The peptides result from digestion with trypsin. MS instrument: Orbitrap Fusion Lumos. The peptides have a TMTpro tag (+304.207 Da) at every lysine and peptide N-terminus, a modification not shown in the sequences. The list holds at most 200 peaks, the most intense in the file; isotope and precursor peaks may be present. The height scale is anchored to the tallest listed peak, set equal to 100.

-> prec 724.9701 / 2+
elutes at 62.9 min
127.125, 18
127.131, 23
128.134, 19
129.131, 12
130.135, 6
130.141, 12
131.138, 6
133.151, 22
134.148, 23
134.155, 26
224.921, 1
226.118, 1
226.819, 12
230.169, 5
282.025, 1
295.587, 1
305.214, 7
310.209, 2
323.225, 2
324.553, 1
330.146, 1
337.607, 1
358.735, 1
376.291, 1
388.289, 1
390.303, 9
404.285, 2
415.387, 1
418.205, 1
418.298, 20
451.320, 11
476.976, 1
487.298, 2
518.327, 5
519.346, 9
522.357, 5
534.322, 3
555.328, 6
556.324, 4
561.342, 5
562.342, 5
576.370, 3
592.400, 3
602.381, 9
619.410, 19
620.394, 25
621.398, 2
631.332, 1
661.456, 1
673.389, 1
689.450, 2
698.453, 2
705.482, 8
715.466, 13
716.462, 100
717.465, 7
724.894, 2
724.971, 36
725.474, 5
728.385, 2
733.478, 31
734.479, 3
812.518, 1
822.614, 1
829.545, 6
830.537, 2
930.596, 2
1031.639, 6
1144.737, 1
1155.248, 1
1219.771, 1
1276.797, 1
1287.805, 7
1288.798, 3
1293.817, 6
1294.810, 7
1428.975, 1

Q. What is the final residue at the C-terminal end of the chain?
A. Lysine, K.

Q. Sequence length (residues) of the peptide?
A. 8 residues in total.

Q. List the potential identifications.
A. {"ITTLPPAK": 0.99}

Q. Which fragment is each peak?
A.
ion	m/z
y1	451.320
y2	522.357
y3	619.410
y4	716.462
y4(2+)	358.735
y5	829.545
y6	930.596
y7	1031.639
b1	418.298
b2	519.346
b3	620.394
b4	733.478
b5	830.537
y4-H2O	698.453
b3-H2O	602.381
b4-H2O	715.466
b5-H2O	812.518
a1	390.303
a3	592.400
a4	705.482
prec(2+)	724.971
cleaved tag	305.214
reporter ion	127.125
reporter ion	127.131
reporter ion	128.134
reporter ion	129.131
reporter ion	130.135
reporter ion	130.141
reporter ion	131.138
reporter ion	133.151
reporter ion	134.148
reporter ion	134.155
b3+i	621.398
y4+i	717.465
prec(2+)+i	725.474
b4+i	734.479

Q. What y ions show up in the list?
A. y1, y2, y3, y4, y5, y6 and y7.

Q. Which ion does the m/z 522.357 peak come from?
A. The ion at m/z 522.357 is y2, corresponding to the last 2 residues (AK), charge 1+.

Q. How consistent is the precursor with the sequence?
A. m/z (calc) = 724.9702; error = -0.2 ppm.